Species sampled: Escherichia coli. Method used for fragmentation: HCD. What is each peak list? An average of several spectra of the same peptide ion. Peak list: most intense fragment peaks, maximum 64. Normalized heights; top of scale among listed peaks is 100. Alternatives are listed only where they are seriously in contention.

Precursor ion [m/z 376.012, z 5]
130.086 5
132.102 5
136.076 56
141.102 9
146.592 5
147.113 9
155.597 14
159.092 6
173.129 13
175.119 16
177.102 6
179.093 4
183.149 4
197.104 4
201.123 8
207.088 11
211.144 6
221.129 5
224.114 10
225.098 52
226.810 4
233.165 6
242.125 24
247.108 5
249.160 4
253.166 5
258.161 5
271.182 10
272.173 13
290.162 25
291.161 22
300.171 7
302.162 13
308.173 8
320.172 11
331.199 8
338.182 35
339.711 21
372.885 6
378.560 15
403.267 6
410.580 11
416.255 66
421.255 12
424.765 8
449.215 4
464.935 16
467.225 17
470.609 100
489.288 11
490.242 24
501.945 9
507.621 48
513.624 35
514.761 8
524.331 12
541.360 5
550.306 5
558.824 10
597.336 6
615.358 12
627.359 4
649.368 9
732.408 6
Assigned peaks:
136.076  immonium Y
173.129  internal-SI-CO
175.119  y1
197.104  a2
201.123  internal-SI
207.088  b2-H2O
225.098  b2
226.810  y5 3+
271.182  y4 2+
272.173  y2
308.173  internal-VAH
320.172  b3-H2O
331.199  y5-NH3 2+
338.182  b3
339.711  y5 2+
378.560  y9 3+
416.255  y10 3+
421.255  internal-VAHL
424.765  y7 2+
449.215  b4-H2O
467.225  b4
470.609  y11 3+
489.288  y8 2+
513.624  y12 3+
514.761  b8 2+
524.331  y4-NH3
541.360  y4
558.824  y9-NH3 2+
Candidate: HSIEYLREVAHLRPR
P(correct): 99%
Modifications: none
Elemental formula: C83H134N28O22
Calculated mass: 1875.0227 Da
Species: Escherichia coli